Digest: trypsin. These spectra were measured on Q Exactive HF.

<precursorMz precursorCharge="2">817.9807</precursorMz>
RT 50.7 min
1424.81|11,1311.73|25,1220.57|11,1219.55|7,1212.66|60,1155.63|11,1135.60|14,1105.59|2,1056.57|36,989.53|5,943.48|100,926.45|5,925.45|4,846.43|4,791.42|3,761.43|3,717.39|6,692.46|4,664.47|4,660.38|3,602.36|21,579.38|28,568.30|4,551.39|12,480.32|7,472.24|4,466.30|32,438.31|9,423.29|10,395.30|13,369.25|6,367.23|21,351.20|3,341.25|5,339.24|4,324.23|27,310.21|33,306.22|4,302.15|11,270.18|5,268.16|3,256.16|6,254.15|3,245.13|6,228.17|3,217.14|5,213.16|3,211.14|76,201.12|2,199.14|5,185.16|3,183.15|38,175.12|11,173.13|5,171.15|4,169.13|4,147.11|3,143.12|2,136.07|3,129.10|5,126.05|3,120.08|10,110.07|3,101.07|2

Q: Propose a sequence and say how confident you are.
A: IPLVGVIPEDQSVLR - very high

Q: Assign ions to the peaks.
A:
101.07 → immonium Q
175.12 → y1
183.15 → a2
185.16 → internal-LV-CO
211.14 → b2
213.16 → internal-LV
256.16 → internal-VGV
270.18 → internal-LVG
306.22 → b3-H2O
310.21 → internal-PLV
324.23 → b3
367.23 → internal-PLVG
395.30 → a4
423.29 → b4
466.30 → internal-PLVGV
472.24 → y8(2+)
480.32 → b5
551.39 → a6
579.38 → b6
602.36 → y5
664.47 → a7
692.46 → b7
717.39 → y6
761.43 → y14(2+)
846.43 → y7
926.45 → y8-NH3
943.48 → y8
1056.57 → y9
1155.63 → y10
1212.66 → y11
1311.73 → y12
1424.81 → y13

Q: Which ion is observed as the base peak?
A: The peak at m/z 943.48 is the ion y8, which here means the last 8 residues (PEDQSVLR), charge 1+.